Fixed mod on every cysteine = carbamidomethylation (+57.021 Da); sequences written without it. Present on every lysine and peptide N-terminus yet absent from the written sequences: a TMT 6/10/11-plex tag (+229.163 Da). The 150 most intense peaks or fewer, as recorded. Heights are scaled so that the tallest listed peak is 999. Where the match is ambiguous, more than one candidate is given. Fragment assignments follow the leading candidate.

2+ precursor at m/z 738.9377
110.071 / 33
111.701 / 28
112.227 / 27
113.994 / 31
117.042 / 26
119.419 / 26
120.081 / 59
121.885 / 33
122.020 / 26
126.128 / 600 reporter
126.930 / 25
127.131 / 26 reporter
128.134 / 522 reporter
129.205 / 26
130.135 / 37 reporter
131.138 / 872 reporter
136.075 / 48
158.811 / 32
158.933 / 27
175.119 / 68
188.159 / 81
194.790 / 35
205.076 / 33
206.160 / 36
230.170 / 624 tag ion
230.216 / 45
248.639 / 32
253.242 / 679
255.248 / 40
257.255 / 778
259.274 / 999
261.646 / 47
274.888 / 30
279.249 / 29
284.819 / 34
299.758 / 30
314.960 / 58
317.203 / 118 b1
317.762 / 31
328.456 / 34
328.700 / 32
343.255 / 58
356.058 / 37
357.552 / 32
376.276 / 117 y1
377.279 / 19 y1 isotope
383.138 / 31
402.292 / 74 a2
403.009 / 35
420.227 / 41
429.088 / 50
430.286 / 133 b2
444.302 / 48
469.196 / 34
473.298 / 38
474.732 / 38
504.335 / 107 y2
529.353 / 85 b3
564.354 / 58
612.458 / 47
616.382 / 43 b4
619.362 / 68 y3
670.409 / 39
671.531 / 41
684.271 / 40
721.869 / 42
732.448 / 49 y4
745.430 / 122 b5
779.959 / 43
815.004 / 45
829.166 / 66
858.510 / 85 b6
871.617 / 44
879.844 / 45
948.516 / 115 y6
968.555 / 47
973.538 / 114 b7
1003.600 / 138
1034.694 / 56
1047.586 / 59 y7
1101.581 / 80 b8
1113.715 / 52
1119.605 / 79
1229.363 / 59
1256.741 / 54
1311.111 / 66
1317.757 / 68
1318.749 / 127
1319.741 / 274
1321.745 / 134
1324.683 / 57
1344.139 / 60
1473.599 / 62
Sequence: SLVSEIDQK
P(correct): 99%
Mods: only the fixed ones
Molecular formula: C59[13C]8H115N13[15N]2O21
Matched intensity: 41%
Backbone bonds with an ion: 8 of 8
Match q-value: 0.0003
From protein: Cholesterol 24-hydroxylase (MGAL_10B074565, A0A8B6F7M3)
Residues: 130-138
Species: Mytilus galloprovincialis
Residues whose order the peaks leave open: none

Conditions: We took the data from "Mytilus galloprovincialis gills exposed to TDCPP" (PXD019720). Organism: Mytilus galloprovincialis. Recorded for this sample: run type: fraction series; material: gills; mixed conditions: control, solvent control (acetone) and TDCPP 10 µg/L at 7 and 28 days; extract: high pH reversed-phase peptide fraction; fraction: fraction 4. The proteins were cleaved with trypsin. Which instrument? LTQ Orbitrap Elite.